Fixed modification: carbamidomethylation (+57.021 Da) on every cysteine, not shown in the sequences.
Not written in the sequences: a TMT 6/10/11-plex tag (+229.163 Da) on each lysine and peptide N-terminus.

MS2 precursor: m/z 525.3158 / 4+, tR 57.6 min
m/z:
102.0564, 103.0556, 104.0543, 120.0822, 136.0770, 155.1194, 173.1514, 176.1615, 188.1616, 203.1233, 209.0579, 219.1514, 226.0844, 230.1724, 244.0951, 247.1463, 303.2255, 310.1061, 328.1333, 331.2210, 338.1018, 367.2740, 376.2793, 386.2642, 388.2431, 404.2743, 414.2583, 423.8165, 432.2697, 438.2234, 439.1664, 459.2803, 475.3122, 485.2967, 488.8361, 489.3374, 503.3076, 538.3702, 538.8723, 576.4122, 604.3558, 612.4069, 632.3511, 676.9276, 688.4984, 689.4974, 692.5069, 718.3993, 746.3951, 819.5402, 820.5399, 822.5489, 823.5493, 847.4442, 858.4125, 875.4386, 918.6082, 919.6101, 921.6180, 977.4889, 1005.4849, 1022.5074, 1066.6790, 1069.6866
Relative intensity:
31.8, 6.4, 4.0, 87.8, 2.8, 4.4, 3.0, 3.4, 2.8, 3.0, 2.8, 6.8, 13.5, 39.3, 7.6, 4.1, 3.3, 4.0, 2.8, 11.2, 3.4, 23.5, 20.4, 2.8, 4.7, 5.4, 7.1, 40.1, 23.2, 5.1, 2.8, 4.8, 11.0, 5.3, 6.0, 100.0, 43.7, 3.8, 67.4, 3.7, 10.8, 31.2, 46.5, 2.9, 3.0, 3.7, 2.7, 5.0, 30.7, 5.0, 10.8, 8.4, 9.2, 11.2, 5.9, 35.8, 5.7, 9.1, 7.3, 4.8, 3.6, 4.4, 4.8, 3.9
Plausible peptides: {"TTAENEFVMLKK": "99%"}
PTMs: only the fixed ones
Elemental formula: C86[13C]12H163N18[15N]3O26S
Calculated monoisotopic mass: 2097.2112 Da
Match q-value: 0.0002
Neutral mass: 2097.234 Da
Residues whose order the peaks leave open: none
Fragment assignments:
  376.2793 y1
  367.2740 y2++
  423.8165 y3++
  489.3374 y4++
  538.8723 y5++
  612.4069 y6++
  676.9276 y7++
  331.2210 b1
  432.2697 b2
  503.3076 b3
  632.3511 b4
  746.3951 b5
  875.4386 b6
  1022.5074 b7
  414.2583 b2-H2O
  485.2967 b3-H2O
  858.4125 b6-NH3
  1005.4849 b7-NH3
  303.2255 a1
  404.2743 a2
  475.3122 a3
  604.3558 a4
  718.3993 a5
  847.4442 a6
  219.1514 int FV-CO
  226.0844 int EN-H2O
  244.0951 int EN
  247.1463 int FV
  102.0564 Imm-E
  104.0543 Imm-M
  120.0822 Imm-F
  230.1724 intact tag

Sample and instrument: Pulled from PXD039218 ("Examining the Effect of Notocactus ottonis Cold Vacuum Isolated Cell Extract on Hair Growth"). Recorded for this sample: organism: Mus musculus; material: skin; treatment: vehicle (propylene glycol, ethanol, water); time: 1 week; fraction: 4. The digest was prepared with trypsin. How were the spectra acquired? On Q Exactive, using HCD.